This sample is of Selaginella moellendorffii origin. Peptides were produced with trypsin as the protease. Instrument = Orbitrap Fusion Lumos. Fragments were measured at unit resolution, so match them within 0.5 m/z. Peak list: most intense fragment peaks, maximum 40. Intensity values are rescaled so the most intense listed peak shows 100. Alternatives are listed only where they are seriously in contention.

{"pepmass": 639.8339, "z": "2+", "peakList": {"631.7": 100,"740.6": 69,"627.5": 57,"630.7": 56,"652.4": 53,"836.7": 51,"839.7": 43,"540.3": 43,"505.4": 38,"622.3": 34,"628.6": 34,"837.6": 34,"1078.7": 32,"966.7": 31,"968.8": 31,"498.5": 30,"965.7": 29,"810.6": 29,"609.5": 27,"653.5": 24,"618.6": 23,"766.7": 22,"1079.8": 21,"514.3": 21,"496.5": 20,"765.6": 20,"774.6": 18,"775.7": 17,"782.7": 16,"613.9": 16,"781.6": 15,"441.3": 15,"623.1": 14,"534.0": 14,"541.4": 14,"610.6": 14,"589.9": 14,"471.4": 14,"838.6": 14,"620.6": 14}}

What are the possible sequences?
1) ISIEALFGEDGK, high, 99%

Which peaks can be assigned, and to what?
496.5 [b5-H2O], 505.4 [y5], 514.3 [b5], 609.5 [b6-H2O], 610.6 [b6-H2O isotope], 627.5 [b6], 630.7 [p-H2O 2+], 652.4 [y6], 653.5 [y6 isotope], 765.6 [y7], 774.6 [b7], 836.7 [y8], 837.6 [y8 isotope], 965.7 [y9], 1078.7 [y10], 1079.8 [y10 isotope]